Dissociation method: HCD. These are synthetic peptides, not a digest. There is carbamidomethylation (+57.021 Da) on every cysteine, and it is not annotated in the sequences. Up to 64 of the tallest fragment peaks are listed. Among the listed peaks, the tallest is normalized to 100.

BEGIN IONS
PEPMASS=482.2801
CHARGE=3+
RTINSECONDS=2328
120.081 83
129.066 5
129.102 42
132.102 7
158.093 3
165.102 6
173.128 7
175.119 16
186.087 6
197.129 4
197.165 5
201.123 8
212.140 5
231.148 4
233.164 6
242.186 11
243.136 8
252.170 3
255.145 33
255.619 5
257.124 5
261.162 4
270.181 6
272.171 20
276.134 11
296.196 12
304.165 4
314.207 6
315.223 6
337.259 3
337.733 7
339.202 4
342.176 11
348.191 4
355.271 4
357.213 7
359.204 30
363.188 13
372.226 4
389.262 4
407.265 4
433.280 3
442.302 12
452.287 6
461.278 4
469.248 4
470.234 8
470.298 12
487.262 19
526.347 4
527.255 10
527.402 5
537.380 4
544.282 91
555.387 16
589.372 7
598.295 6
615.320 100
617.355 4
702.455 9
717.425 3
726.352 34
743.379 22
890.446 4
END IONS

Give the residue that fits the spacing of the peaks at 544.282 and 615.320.
gap=71.038; residue=alanine (A); residue mass=71.037

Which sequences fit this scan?
LKLSLFQAGQSPR
Conf.: 0.98
Competing matches: none

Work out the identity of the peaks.
m/z 615.320: y6
m/z 544.282: y5
m/z 120.081: immonium F
m/z 726.352: y7-NH3
m/z 255.145: y2-NH3
m/z 359.204: y3
m/z 743.379: y7
m/z 272.171: y2
m/z 487.262: y4
m/z 555.387: b5
m/z 175.119: y1
m/z 363.188: y7-H2O^2+
m/z 442.302: b4
m/z 296.196: internal-LSL-H2O
m/z 342.176: y3-NH3
m/z 242.186: b2
m/z 276.134: internal-FQ
m/z 527.255: y5-NH3
m/z 702.455: b6
m/z 201.123: internal-LS
m/z 470.234: y4-NH3
m/z 173.128: internal-LS-CO
m/z 186.087: internal-GQ
m/z 314.207: internal-LSL
m/z 598.295: y6-NH3
m/z 129.066: internal-AG
m/z 257.124: internal-QAG
m/z 355.271: b3
m/z 348.191: internal-SLF
m/z 469.248: y4-H2O
m/z 461.278: internal-LSLF
m/z 537.380: b5-H2O
m/z 890.446: y8
m/z 158.093: y1-NH3
m/z 337.259: b3-H2O